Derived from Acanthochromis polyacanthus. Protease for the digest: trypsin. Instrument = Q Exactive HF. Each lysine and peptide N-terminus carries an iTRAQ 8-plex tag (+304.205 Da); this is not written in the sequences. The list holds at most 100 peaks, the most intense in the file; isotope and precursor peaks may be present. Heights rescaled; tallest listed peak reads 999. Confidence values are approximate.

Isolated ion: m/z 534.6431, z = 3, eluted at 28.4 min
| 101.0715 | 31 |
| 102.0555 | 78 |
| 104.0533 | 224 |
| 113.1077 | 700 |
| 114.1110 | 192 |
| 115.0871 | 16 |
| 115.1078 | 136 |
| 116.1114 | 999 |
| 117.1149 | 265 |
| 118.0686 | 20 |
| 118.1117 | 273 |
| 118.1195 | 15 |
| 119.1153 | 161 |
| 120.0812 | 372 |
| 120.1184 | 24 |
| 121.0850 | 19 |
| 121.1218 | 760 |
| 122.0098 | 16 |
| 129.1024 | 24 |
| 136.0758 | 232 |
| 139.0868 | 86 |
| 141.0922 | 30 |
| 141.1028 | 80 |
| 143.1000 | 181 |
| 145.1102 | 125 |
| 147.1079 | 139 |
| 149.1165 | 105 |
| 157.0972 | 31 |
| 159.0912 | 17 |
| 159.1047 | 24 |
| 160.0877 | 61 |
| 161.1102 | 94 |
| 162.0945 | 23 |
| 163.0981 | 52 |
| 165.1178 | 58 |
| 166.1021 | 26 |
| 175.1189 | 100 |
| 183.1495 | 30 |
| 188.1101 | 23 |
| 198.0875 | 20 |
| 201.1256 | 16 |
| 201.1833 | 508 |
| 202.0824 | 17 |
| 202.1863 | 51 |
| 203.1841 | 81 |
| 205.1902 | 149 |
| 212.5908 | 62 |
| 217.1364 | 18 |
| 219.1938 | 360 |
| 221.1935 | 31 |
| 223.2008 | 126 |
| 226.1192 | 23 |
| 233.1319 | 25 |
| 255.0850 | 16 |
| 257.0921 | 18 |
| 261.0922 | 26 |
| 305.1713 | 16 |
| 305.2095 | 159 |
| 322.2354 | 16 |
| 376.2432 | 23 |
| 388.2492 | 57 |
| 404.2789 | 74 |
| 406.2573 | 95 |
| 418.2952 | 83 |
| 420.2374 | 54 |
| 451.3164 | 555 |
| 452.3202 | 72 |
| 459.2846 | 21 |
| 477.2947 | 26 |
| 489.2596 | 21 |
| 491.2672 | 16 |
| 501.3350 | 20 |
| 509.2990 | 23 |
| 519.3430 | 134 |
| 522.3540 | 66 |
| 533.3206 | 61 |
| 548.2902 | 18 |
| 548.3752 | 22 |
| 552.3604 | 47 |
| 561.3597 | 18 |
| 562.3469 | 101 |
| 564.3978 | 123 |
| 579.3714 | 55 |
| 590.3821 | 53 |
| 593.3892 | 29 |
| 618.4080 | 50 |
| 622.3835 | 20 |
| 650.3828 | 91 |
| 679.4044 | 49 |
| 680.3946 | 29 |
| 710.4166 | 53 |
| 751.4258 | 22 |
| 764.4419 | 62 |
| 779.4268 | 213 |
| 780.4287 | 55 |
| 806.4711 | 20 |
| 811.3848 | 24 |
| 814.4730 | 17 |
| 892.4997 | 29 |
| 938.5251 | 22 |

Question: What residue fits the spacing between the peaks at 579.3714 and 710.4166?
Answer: Gap 131.0452: methionine (M), residue mass 131.0405.

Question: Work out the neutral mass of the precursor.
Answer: 1600.907 Da [(m/z − 1.00728) × 3].

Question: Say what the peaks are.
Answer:
ion	m/z
y1 +K	451.3164
y2 +Q	579.3714
y3 +M	710.4166
b1 +T	406.2573
b2 +I	519.3430
b3 +M	650.3828
b4 +E	779.4268
b5 +I	892.4997
y2-NH3	562.3469
y4-NH3	806.4711
b2-H2O	501.3350
a3	622.3835
a4	751.4258
immonium Q	101.0715
immonium E	102.0555
immonium M	104.0533
cleaved tag	305.2095
reporter ion	113.1077
reporter ion	114.1110
reporter ion	115.1078
reporter ion	116.1114
reporter ion	117.1149
reporter ion	118.1117
reporter ion	118.1195
reporter ion	119.1153
reporter ion	120.1184
reporter ion	121.1218
y1+i	452.3202
b4+i	780.4287

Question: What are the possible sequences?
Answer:
- TIMEIMQK (0.99)

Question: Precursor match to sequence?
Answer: The theoretical m/z is 534.6453, which gives an error of -4.2 ppm.

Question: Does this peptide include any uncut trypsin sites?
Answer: Count: 0.